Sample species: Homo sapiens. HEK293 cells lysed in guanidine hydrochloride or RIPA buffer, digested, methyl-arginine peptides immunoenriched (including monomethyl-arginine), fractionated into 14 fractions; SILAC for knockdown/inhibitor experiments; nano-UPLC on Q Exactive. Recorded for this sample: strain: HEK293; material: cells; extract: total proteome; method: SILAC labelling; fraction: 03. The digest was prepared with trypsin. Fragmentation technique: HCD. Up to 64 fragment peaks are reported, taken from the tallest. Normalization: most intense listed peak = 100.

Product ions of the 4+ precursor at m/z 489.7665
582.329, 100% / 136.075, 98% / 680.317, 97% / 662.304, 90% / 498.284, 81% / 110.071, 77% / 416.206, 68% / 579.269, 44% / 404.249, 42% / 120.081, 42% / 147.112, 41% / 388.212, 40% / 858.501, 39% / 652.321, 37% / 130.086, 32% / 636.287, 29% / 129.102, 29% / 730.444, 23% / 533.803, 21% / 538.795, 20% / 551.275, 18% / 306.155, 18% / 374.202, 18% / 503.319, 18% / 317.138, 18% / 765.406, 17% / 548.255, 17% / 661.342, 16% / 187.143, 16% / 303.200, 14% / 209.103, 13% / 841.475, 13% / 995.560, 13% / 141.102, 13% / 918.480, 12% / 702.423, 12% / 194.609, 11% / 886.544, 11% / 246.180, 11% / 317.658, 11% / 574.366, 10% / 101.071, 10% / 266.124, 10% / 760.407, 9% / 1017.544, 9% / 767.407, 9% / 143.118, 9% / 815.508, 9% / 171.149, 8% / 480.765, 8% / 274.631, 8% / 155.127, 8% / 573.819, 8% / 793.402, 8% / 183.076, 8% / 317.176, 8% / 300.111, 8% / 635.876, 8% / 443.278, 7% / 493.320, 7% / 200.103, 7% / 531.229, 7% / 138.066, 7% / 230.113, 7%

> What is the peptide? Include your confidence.
RC[Carbamidomethyl]VYTIPAHQNLVTGVK
ID confidence: 0.99
Other contenders: -

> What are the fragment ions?
y11++ 582.329 | imm Y 136.075 | b5+ 680.317 | b5-H2O+ 662.304 | y9++ 498.284 | imm H 110.071 | b3+ 416.206 | b4+ 579.269 | y4+ 404.249 | y1+ 147.112 | a3+ 388.212 | y8+ 858.501 | a5+ 652.321 | y1-NH3+ 130.086 | y1-H2O+ 129.102 | y7+ 730.444 | y10++ 533.803 | a4+ 551.275 | internal-PAH 306.155 | y5+ 503.319 | b2+ 317.138 | a6+ 765.406 | internal-PAHQN 548.255 | internal-PAHQNL 661.342 | y3+ 303.200 | internal-AH 209.103 | y8-NH3+ 841.475 | y9+ 995.560 | y2+ 246.180 | imm Q 101.071 | internal-HQ 266.124 | y11-NH3++ 573.819 | b6+ 793.402 | b2-NH3+ 300.111

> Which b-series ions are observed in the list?
b2, b3, b4, b5 and b6.

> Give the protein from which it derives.
U4/U6 small nuclear ribonucleoprotein Prp4 (PRPF4, O43172), residues 440 to 456.